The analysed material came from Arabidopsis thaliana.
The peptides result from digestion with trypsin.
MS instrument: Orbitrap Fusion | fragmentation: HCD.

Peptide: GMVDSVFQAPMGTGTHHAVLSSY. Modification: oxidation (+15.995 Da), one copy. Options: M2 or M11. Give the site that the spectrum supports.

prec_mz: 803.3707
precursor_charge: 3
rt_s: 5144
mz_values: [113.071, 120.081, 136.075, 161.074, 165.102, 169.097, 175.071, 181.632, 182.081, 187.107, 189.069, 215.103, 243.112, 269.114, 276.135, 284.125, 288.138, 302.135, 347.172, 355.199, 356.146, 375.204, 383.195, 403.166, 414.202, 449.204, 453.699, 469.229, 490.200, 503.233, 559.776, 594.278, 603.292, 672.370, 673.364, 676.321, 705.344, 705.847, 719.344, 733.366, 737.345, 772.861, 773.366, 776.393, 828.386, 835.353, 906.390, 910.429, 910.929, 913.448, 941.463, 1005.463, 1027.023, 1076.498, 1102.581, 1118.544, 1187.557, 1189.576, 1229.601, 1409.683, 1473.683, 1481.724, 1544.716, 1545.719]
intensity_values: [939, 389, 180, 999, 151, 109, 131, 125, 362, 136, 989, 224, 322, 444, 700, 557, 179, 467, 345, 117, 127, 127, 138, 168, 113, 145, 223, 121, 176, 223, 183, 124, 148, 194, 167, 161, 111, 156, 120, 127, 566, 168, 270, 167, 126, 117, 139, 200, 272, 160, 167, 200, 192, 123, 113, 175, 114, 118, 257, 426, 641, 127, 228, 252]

Placement on M11 fits b2 at 189.069, y14^2 at 737.345 and y14 at 1473.683; placement on M2 does not. M11 is the modified position, so the peptide reads GMVDSVFQAPM[+15.9949]GTGTHHAVLSSY.

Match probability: 0.98
Assigned peaks:
m/z 182.081: y1
m/z 269.114: y2
m/z 356.146: y3
m/z 469.229: y4
m/z 776.393: y7
m/z 913.448: y8
m/z 1229.601: y12
m/z 1473.683: y14
m/z 737.345: y14^2
m/z 1544.716: y15
m/z 772.861: y15^2
m/z 910.429: y17^2
m/z 189.069: b2
m/z 288.138: b3
m/z 403.166: b4
m/z 490.200: b5
m/z 1409.683: y14-64
m/z 705.344: y14-64^2
m/z 828.386: y16-17^2
m/z 161.074: a2
m/z 169.097: int(AP)
m/z 175.071: int(SS)
m/z 187.107: int(SV)
m/z 215.103: int(VD)
m/z 276.135: int(FQ)
m/z 284.125: int(VDS-18)
m/z 302.135: int(VDS)
m/z 347.172: int(FQA)
m/z 375.204: int(VFQ)
m/z 449.204: int(DSVF)
m/z 120.081: immonium F
m/z 136.075: immonium Y
m/z 705.847: y14-64^2 isotope
m/z 773.366: y15^2 isotope
m/z 910.929: y17^2 isotope
m/z 1545.719: y15 isotope